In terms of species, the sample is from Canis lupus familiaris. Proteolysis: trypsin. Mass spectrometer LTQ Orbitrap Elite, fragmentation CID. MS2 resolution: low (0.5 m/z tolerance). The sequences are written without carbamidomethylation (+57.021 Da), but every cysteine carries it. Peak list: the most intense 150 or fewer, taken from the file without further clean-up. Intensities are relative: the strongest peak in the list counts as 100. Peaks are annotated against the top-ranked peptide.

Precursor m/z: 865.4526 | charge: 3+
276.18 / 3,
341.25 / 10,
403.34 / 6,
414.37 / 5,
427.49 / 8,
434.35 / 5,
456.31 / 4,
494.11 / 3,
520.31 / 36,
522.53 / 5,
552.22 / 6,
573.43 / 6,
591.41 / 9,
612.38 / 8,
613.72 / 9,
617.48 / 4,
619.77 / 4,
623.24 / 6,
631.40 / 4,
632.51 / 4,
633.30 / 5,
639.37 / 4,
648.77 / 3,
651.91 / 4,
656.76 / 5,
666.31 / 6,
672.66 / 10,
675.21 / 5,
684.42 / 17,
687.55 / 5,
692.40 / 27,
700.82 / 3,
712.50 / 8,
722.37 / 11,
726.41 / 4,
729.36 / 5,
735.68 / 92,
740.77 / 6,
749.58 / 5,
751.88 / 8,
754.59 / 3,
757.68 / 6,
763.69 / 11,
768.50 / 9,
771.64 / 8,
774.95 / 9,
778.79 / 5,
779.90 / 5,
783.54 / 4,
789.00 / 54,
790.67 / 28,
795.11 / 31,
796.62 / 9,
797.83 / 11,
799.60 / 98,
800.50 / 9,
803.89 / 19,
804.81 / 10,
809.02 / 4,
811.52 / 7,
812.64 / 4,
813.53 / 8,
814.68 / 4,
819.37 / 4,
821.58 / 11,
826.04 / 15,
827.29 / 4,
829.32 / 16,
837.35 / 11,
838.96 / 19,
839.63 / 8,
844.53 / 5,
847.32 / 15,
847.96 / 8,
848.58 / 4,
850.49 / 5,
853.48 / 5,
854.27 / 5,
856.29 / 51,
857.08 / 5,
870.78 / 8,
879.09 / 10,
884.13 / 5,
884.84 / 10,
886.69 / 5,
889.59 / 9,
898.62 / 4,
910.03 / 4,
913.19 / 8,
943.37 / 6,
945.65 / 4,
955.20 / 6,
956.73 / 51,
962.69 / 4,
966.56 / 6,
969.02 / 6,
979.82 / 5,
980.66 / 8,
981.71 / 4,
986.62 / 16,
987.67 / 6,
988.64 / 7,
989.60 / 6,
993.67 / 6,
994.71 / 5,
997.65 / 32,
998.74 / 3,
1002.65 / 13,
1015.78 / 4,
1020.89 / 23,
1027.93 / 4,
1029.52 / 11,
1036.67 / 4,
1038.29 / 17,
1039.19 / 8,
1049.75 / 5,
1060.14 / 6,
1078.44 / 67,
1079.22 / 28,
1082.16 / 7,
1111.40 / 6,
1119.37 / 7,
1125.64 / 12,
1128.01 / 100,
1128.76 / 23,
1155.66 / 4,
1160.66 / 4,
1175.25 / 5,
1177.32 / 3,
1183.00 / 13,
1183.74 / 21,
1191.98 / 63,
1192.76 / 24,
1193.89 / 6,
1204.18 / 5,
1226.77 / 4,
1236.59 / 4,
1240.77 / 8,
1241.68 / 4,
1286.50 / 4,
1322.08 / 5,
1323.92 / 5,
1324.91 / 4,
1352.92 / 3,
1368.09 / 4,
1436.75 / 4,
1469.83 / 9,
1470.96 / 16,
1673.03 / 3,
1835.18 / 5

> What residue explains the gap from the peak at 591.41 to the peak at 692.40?
The step is 100.99; threonine (T) has residue mass 101.05 and matches it.

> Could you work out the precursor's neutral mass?
From (m/z − 1.00728) × 3 we get 2593.336 Da.

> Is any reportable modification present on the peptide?
The answer is no.

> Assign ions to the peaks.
{"276.18": "y2", "520.31": "y4", "591.41": "y5", "692.40": "y6", "986.62": "y8", "1469.83": "y12", "735.68": "y12++", "799.60": "y13++", "856.29": "y14++", "1020.89": "y17++", "1078.44": "y18++", "1128.01": "y19++", "1191.98": "y20++", "795.11": "y20+++", "341.25": "b3", "684.42": "b6", "997.65": "b9", "1125.64": "b10", "1002.65": "b17++", "1038.29": "b18++", "790.67": "y13-H2O++", "1029.52": "b18-NH3++ or b18-H2O++", "987.67": "y8 iso1", "998.74": "b9 iso1"}

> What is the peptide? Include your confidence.
VLQVDESIIKPEQEFFTAPFEK, probability 0.99